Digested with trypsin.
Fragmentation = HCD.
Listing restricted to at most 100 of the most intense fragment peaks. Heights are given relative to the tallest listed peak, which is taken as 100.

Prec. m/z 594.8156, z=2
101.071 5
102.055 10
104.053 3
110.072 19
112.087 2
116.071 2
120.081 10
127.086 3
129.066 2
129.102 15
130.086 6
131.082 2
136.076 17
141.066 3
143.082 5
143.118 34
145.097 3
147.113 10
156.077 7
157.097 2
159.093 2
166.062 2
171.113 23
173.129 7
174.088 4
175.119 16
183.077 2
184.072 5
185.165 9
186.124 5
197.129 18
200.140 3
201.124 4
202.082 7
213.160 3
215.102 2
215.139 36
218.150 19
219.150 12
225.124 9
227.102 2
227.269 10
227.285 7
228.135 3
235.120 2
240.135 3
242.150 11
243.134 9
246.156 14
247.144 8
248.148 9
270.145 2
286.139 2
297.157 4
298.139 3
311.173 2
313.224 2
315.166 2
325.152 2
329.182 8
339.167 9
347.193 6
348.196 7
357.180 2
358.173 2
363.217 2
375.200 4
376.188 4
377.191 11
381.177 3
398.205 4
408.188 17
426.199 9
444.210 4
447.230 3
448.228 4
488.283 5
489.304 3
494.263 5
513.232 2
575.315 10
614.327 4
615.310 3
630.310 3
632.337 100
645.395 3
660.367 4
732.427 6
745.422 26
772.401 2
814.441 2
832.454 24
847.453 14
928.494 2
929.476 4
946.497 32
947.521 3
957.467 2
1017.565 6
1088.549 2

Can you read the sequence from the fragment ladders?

Precursor at m/z 594.8156 and 2+, hence neutral mass 1187.617 Da.

y ions, from the C-terminus, starting at water plus a proton (19.018):
y1 175.119: +156.101 = R
y2 246.156: +71.037 = A
y3 375.200: +129.044 = E
y4 488.283: +113.083 = L/I
y5 575.315: +87.032 = S
y6 632.337: +57.022 = G
y7 745.422: +113.085 = L/I
y8 832.454: +87.032 = S
y9 946.497: +114.043 = N
From the last y ion to the whole peptide (MH+): 242.13 = a gap that fits E + L/I, or K + N (order open)

Beginning at a proton (1.007), read the b ions from the N-terminus:
b2 243.134: +242.127 = a gap that fits E + L/I, or K + N (order open)
b3 357.180: +114.046 = N
b4 444.210: +87.030 = S

What the steps support is [242.127 Da]NSLGSLEAR; they leave the rest open. Leu and Ile weigh the same, so both are written L.

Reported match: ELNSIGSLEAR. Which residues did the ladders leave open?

The gap of 242.127 is EL, calculated 242.127.
Total: 1187.615 Da calculated, 1187.617 Da from the precursor.

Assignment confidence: very high
What each peak is: 632.337 y6; 215.139 a2; 143.118 int. IG-CO; 946.497 y9; 745.422 y7; 832.454 y8; 171.113 int. IG; 175.119 y1; 246.156 y2; 102.055 a1; 575.315 y5; 225.124 b2-H2O; 426.199 b4-H2O; 243.134 b2; 339.167 b3-H2O; 329.182 a3; 202.082 int. NS; 173.129 int. SI-CO; 184.072 int. NS-H2O; 488.283 y4; 174.088 int. NS-CO; 929.476 y9-NH3; 444.210 b4; 375.200 y3; 297.157 int. LNS-H2O; 614.327 y6-H2O; 201.124 int. SI; 615.310 y6-NH3; 200.140 int. LN-CO; 228.135 int. LN; 357.180 b3; 928.494 y9-H2O; 315.166 int. LNS; 358.173 y3-NH3; 112.087 Imm-R-NH3